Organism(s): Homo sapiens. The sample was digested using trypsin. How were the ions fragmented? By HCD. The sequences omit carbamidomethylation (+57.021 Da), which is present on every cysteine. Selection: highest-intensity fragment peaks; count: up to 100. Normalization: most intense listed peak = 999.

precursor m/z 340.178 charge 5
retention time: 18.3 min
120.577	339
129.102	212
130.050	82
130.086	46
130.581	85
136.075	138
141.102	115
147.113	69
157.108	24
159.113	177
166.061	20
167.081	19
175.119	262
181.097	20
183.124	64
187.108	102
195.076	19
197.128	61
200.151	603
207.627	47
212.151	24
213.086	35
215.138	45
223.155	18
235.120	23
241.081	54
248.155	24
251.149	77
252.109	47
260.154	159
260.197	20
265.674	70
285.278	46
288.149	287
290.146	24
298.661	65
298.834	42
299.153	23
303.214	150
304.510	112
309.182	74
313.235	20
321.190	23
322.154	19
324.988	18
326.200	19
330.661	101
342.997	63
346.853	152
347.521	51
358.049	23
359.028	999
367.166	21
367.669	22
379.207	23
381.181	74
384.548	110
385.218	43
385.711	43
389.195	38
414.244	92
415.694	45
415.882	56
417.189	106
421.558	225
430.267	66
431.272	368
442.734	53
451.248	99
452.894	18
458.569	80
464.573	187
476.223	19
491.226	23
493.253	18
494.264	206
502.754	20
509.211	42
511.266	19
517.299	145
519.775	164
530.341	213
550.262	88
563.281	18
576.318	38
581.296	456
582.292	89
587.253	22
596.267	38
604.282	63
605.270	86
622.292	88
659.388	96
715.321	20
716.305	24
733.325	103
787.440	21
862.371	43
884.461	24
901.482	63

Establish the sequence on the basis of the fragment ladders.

The neutral mass is 1695.854 Da for the 5+ precursor at m/z 340.178.

From the C-terminus, the y series, with water plus one proton (19.018) as its origin:
y1 175.119: +156.101 = R
y2 303.214: +128.095 = K
y3 431.272: +128.058 = Q
y4 530.341: +99.069 = V
y5 659.388: +129.047 = E
y6 787.440: +128.052 = Q
y7 901.482: +114.042 = N
Mass difference, last y ion to MH+: 795.38 = a gap (residues unknown)

b series, reading in from the N-terminus, initial value a proton (1.007):
b2 288.149: +287.142 = tentatively M + R, or T + W, order unknown
b3 417.189: +129.040 = E

Between the cleavages of b 417.189 and y 901.482, by the precursor mass: 379.20 = a gap (residues unknown)

The steps fix (287.142 Da)E(379.20 Da)NQEVQKR, where a mass stands for residues that they leave open.

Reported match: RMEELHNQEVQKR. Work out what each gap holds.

RM weighs 287.142, for the gap of 287.142.
ELH weighs 379.186, for the gap of 379.20.
The whole peptide comes to 1695.847 Da, against 1695.854 measured.

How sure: 99%
Annotated peaks: 157.108 -> y(1)-H2O, 175.119 -> y(1), 207.627 -> y(3)-NH3(2+), 260.154 -> a(2), 265.674 -> y(4)(2+), 288.149 -> b(2), 303.214 -> y(2), 321.190 -> y(5)-H2O(2+), 346.853 -> y(8)(3+), 384.548 -> y(9)(3+), 385.218 -> y(6)-H2O(2+), 385.711 -> y(6)-NH3(2+), 389.195 -> a(3), 414.244 -> y(3)-NH3, 417.189 -> b(3), 431.272 -> y(3), 442.734 -> y(7)-NH3(2+), 451.248 -> y(7)(2+), 493.253 -> internal LHNQ, 509.211 -> internal HNQE, 511.266 -> y(8)-NH3(2+), 519.775 -> y(8)(2+), 530.341 -> y(4), 576.318 -> y(9)(2+), 659.388 -> y(5), 787.440 -> y(6), 884.461 -> y(7)-NH3, 901.482 -> y(7)